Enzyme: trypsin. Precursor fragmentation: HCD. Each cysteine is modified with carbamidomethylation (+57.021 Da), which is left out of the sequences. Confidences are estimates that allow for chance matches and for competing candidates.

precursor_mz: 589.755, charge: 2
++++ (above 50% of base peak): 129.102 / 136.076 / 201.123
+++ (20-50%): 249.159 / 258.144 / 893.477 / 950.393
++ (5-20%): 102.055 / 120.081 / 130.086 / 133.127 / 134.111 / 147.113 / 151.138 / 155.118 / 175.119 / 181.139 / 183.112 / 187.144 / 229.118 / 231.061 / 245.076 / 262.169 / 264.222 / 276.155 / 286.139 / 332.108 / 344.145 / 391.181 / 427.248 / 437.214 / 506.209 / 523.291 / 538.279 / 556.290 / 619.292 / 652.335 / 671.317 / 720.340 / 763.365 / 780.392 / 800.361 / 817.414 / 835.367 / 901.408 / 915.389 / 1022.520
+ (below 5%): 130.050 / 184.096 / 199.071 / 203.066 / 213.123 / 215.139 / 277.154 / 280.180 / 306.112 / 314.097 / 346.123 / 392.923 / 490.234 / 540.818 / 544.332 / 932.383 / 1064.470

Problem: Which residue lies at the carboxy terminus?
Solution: The residue is lysine (K).

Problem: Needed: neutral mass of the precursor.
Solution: The m/z less the proton mass (1.00728), all multiplied by 2, is 1177.495 Da.

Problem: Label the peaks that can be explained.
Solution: 147.113 y_1; 276.155 y_2; 391.181 y_3; 506.209 y_4; 619.292 y_5; 720.340 y_6; 835.367 y_7; 950.393 y_8; 229.118 b_2; 344.145 b_3; 129.102 y_1-H2O; 130.086 y_1-NH3; 258.144 y_2-H2O; 932.383 y_8-H2O; 201.123 a_2; 314.097 internal-DDT-H2O; 332.108 internal-DDT; 102.055 imm(E)

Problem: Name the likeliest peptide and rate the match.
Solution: N(deam)LDDTIDDEK (99%)

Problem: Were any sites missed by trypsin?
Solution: There are none.

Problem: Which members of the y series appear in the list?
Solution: y1, y2, y3, y4, y5, y6, y7 and y8.

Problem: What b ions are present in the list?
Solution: b2 and b3.

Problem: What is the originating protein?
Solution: Polyadenylate-binding protein 4-like (PABPC4L, P0CB38), residues 299 to 308; it is shared, with other genes numbering 1.